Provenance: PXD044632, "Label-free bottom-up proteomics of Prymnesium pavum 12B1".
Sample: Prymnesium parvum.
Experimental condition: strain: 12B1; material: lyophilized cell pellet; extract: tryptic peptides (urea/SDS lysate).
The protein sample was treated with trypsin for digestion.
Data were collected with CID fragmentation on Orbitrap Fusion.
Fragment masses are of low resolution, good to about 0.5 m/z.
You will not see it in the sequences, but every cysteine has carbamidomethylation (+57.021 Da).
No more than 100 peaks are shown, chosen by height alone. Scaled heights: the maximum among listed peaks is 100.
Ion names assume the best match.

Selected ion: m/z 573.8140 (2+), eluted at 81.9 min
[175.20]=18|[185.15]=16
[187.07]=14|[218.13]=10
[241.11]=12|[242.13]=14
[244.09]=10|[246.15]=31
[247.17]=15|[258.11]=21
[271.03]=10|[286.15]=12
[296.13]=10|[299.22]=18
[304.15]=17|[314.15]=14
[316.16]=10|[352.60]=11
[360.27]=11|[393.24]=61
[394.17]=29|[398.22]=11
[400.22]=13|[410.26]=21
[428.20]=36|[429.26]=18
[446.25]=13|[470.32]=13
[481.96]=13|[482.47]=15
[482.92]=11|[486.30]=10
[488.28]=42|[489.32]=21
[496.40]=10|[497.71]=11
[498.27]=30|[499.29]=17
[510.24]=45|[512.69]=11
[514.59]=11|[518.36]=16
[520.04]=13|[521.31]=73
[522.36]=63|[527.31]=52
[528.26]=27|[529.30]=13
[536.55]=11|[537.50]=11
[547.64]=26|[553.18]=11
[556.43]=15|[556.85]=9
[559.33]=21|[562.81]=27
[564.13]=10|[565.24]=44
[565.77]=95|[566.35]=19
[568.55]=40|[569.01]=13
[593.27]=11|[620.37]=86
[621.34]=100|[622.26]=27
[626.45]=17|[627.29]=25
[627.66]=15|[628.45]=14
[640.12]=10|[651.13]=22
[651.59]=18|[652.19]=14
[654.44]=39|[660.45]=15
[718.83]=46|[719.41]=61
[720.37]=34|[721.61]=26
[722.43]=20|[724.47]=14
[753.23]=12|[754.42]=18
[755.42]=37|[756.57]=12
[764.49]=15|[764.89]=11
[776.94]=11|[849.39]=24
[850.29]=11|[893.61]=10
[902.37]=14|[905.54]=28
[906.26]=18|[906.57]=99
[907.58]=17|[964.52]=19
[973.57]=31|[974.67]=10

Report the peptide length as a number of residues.
Residue count: 11.

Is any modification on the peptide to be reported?
No reportable modification.

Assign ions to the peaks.
175.20 [y1 +R], 246.15 [y2 +A], 393.24 [y3 +F], 521.31 [y4 +Q], 620.37 [y5 +V], 719.41 [y6 +V], 905.54 [y8 +GE], 242.13 [b3 +AGI], 299.22 [b4 +G], 428.20 [b5 +E], 527.31 [b6 +V], 626.45 [b7 +V], 754.42 [b8 +Q], 410.26 [b5-H2O], 565.77 [precursor-NH3(2+)], 720.37 [y6 M+1]

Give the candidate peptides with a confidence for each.
AGIGEVVQFAR [confident]

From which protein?
Uncharacterized protein (AB1Y20_018161, A0AB34JRH9), residues 69 to 79.